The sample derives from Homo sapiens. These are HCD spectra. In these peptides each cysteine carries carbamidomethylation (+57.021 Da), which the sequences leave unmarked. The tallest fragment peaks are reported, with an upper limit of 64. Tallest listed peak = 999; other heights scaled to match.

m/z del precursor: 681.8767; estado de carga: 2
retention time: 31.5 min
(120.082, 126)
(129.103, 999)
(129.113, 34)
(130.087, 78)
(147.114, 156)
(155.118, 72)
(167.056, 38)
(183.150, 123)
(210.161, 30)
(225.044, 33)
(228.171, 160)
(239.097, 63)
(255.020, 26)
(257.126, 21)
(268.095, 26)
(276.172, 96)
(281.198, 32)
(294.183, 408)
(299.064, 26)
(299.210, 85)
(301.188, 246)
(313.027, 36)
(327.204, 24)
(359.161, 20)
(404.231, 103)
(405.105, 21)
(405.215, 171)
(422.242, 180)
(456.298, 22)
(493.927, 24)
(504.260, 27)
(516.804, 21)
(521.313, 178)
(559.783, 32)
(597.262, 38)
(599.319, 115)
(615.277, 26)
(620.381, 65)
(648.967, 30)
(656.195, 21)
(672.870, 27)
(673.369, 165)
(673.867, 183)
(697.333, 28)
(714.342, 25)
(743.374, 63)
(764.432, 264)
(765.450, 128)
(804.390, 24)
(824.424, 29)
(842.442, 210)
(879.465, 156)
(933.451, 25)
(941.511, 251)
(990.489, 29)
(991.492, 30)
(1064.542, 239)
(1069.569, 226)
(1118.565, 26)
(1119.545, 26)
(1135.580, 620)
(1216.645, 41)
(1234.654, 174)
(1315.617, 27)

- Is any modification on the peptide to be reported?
  No modifications to list.

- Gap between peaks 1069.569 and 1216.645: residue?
  Measured gap 147.076 versus residue mass 147.068: a match to phenylalanine (F).

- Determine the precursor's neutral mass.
  Take the m/z, subtract 1.00728, multiply what remains by 2, and you get 1361.739 Da.

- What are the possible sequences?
  KVAGQDGSVVQFK 99%

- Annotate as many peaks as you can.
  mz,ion
120.082,imm F
129.103,y1-H2O
130.087,y1-NH3
147.114,y1
210.161,b2-H2O
228.171,b2
257.126,int. AGQ
276.172,y2-H2O
281.198,b3-H2O
294.183,y2
299.210,b3
327.204,int. VVQ
359.161,int. DGSV
404.231,y3-H2O
405.215,y3-NH3
422.242,y3
504.260,y9^2
521.313,y4
559.783,y11-NH3^2
599.319,b6
620.381,y5
672.870,p-H2O^2
673.369,p-NH3^2
673.867,p-NH3^2+i
743.374,b8
764.432,y7
824.424,b9-H2O
842.442,b9
879.465,y8
941.511,b10
990.489,y9-NH3
991.492,y9-NH3+i
1064.542,y10
1069.569,b11
1118.565,y11-NH3
1135.580,y11
1216.645,b12
1234.654,y12